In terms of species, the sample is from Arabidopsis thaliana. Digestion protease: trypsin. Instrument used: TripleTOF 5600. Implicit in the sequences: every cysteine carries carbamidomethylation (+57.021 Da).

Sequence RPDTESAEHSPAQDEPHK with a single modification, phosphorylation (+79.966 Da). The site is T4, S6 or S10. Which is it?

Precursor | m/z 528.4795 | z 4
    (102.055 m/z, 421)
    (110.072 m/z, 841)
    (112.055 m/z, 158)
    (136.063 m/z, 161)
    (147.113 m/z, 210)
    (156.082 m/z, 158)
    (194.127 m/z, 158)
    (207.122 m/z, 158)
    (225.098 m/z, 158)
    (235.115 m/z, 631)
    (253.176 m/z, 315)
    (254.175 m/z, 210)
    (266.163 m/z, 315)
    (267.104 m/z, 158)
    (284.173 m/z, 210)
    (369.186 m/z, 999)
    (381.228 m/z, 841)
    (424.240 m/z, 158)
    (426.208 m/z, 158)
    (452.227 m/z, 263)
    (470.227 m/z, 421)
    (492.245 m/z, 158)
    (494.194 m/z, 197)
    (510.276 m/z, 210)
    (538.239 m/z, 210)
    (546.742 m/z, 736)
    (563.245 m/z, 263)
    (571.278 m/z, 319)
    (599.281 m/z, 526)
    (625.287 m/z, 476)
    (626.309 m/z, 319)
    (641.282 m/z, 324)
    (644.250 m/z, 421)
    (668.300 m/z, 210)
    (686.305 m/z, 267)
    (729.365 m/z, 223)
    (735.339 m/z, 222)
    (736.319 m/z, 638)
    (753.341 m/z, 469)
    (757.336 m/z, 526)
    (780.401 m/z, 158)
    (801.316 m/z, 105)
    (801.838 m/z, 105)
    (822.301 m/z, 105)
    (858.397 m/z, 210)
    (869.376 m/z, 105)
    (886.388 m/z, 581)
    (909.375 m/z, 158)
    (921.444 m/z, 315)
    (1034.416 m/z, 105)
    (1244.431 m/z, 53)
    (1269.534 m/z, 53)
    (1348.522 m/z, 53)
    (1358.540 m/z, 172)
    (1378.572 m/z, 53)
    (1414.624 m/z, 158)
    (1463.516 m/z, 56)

The site that agrees with b6 at 686.305, b7 at 757.336 and b8 at 886.388 is S10 and not S6. Ion evidence (b5 at 599.281, b7 at 757.336 and b8 at 886.388) fits S10, not T4. S10 is the modified position, so the peptide reads RPDTESAEHS(+79.97)PAQDEPHK.

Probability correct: 90%
Marked peaks: y1 at 147.113; y2 at 284.173; y3 at 381.228; y4 at 510.276; y5 at 625.287; y6 at 753.341; y8 at 921.444; b3 at 369.186; b4 at 470.227; b5 at 599.281; b6 at 686.305; b7 at 757.336; b8 at 886.388; b11 2+ at 644.250; b12 at 1358.540; b14 2+ at 801.316; y2-H2O at 266.163; y6-H2O at 735.339; y6-NH3 at 736.319; y13-H3PO4 at 1414.624; b4-H2O at 452.227; b6-H2O at 668.300; b8-NH3 at 869.376; b10-H3PO4 2+ at 546.742; a5 at 571.278; a8 at 858.397; imm(E) at 102.055; imm(H) at 110.072